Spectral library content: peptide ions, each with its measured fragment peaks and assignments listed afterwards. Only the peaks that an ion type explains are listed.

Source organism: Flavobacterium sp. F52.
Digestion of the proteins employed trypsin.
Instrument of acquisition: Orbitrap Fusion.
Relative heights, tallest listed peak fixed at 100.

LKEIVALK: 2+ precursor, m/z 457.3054
260.1974: 5.3 "y2"
284.1960: 5.5 "int(IVA)"
324.1911: 4.0 "int(EIV-H2O)"
331.2347: 6.1 "y3"
342.2013: 10.1 "int(EIV)"
354.1991: 3.0 "b3-NH3"
371.2276: 14.5 "b3"
392.2520: 4.9 "y7-NH3++"
400.7631: 19.2 "y7++"
413.2391: 10.8 "int(EIVA)"
430.3021: 10.9 "y4"
543.3847: 14.0 "y5"
626.4180: 4.5 "a6"
637.3851: 2.8 "b6-NH3"
654.4176: 19.6 "b6"
672.4264: 100.0 "y6"
800.5203: 25.5 "y7"
Est. probability: 99%